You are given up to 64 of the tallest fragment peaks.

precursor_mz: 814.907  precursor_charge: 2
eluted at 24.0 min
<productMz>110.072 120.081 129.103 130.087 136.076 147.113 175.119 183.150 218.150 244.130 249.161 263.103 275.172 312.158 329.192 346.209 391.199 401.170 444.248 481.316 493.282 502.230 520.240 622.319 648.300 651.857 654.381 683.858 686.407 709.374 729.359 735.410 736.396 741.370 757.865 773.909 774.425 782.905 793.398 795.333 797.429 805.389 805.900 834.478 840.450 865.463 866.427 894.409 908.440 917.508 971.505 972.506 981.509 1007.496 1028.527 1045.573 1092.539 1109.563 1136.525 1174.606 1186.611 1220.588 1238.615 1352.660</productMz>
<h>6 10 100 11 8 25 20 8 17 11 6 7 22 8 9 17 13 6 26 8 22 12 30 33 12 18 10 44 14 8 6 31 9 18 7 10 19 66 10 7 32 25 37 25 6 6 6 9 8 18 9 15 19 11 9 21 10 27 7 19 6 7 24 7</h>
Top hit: FDKEQM[Oxidation]VIEFAGAK (prob. 0.99)
PTMs: oxidation on M6
Chemical formula: C73H113N17O23S
Calculated monoisotopic mass: 1627.7916 Da
Bond coverage: 13 of 13
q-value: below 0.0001
Taxon: Methanococcus maripaludis
Order not shown by the fragments: none
Annotated peaks: 129.103 y_1-H2O; 782.905 parent-CH4SO²⁺; 683.858 y_12²⁺; 805.900 parent-H2O²⁺; 622.319 y_6; 735.410 y_7; 520.240 b_4; 1109.563 y_10; 147.113 y_1; 834.478 y_8; 1238.615 y_11; 493.282 y_5; 275.172 y_3; 1045.573 y_10-CH4SO; 1174.606 y_11-CH4SO; 981.509 y_9; 741.370 y_13²⁺; 917.508 y_9-CH4SO; 651.857 y_12-CH4SO²⁺; 346.209 y_4; 218.150 y_2; 391.199 b_3; 502.230 b_4-H2O; 648.300 b_5; 1007.496 b_8; 244.130 internal-DK; 130.087 y_1-NH3; 120.081 immonium F; 1092.539 y_10-NH3; 894.409 b_7; 709.374 y_13-CH4SO²⁺; 1136.525 b_9; 263.103 b_2; 1220.588 y_11-H2O; 795.333 b_6

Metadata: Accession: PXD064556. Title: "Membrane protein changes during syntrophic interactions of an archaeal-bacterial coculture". Species listed for the study: Nitratidesulfovibrio vulgaris str. Hildenborough and Methanococcus maripaludis S2. Sample details: treatment: monoculture; material: whole cells; medium: CCMA medium, anaerobic, 37 °C; time: stationary phase. Proteolytic enzyme: trypsin. Spectra were recorded on Orbitrap Exploris 480 using HCD fragmentation.